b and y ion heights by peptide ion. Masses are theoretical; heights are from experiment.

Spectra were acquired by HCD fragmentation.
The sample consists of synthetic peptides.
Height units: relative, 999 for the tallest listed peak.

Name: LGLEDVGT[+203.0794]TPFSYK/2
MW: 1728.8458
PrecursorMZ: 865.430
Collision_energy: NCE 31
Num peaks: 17
147.113 50 y1+
171.113 150 b2+
284.197 190 b3+
310.176 100 y2+
397.208 150 y3+
413.239 140 b4+
528.266 190 b5+
544.277 30 y4+
627.335 90 b6+
641.329 999 y5+
684.356 40 b7+
742.377 280 y6+
1046.504 10 y7+
1103.526 70 y8+
1202.594 30 y9+
1317.621 20 y10+
1446.663 10 y11+

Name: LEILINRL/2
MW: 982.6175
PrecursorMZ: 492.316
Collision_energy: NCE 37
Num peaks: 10
132.102 90 y1+
243.134 819 b2+
288.203 50 y2+
356.218 110 b3+
402.246 340 y3+
515.330 789 y4+
628.414 999 y5+
741.498 759 y6+
852.530 70 b7+
870.541 230 y7+

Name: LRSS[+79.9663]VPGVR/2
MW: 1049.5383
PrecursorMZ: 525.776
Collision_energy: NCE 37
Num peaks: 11
175.119 739 y1+
270.192 200 b2+
274.187 40 y2+
331.209 40 y3+
357.224 60 b3+
428.262 999 y4+
524.223 50 b4+
527.330 470 y5+
623.291 60 b5+
777.365 90 b7+
876.434 30 b8+

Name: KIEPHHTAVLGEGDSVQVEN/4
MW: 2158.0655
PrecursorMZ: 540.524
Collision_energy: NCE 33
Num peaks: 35
133.061 999 y1+
242.186 30 b2+
262.103 90 y2+
361.172 60 y3+
371.229 90 b3+
371.703 20 b6++
395.224 20 b11+++
422.227 60 b7++
438.238 20 b12+++
457.246 10 b13+++
457.746 310 b8++
489.230 60 y4+
495.588 20 b14+++
507.280 480 b9++
524.599 60 b15+++
557.621 20 b16+++
563.822 260 b10++
588.299 20 y5+
592.333 260 b11++
600.308 20 b17+++
605.341 60 b5+
633.330 10 b18+++
656.854 220 b12++
675.331 90 y6+
676.345 30 b19+++
685.365 80 b13++
742.399 50 b6+
742.878 230 b14++
786.394 350 b15++
835.928 120 b16++
843.447 20 b7+
899.958 90 b17++
914.484 40 b8+
1013.553 70 b9+
1126.637 40 b10+

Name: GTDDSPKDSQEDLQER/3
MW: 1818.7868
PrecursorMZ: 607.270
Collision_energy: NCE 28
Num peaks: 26
159.076 290 b2+
175.119 80 y1+
273.156 30 y4++
274.103 50 b3+
304.162 100 y2+
389.130 50 b4+
432.220 230 y3+
452.188 20 b9++
476.162 60 b5+
516.217 20 b10++
545.304 250 y4+
624.297 80 y10++
638.252 20 b12++
660.331 340 y5+
672.823 569 y11++
716.339 350 y12++
773.853 440 y13++
789.374 310 y6+
816.337 30 b8+
823.345 120 b15++
831.366 999 y14++
903.369 40 b9+
1004.464 60 y8+
1031.428 50 b10+
1119.491 80 y9+
1275.497 30 b12+